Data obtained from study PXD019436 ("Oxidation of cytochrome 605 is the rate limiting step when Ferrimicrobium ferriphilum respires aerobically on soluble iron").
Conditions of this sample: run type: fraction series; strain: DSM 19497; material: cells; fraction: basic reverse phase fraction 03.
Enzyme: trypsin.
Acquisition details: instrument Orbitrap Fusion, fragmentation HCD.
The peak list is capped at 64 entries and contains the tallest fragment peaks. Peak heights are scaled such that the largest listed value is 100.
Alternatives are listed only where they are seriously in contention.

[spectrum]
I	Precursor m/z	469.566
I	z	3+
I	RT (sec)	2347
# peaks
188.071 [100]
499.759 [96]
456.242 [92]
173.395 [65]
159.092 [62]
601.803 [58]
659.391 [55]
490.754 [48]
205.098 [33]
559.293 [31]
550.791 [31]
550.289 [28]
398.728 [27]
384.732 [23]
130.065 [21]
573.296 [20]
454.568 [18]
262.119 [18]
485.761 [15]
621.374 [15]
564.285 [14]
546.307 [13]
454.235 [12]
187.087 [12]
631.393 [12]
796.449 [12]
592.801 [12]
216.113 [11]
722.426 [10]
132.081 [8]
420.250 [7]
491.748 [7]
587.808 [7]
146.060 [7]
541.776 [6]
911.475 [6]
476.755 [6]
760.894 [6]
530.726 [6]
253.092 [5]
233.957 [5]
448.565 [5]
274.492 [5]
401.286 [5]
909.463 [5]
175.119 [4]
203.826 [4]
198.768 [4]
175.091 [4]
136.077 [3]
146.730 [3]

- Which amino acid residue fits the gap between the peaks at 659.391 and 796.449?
  A difference of 137.058 is observed; it matches histidine (H), residue mass 137.059.

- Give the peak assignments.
  immonium W 159.09, y1-H2O 187.09, y1 205.10, int HD 253.09, y2 262.12, b6^2 398.73, b7^2 456.24, b8-H2O^2 490.75, b8^2 499.76, b4 546.31, b9-H2O^2 564.29, b9^2 573.30, b10-H2O^2 592.80, b10^2 601.80, a5 631.39, b5 659.39, b6 796.45, b7 911.48

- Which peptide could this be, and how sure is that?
    LREFLHDSFGW: almost certain, 99%

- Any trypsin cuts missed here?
  Uncut after R2; total 1.

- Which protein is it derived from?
  Isocitrate dehydrogenase [NADP] (icd2, A0A0D8FUQ2), residues 162 to 172.

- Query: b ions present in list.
  b4, b5, b6, b7, b8, b9 and b10.

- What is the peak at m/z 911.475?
  m/z 911.475 is identified as b7, representing the first 7 residues (LREFLHD), charge 1+.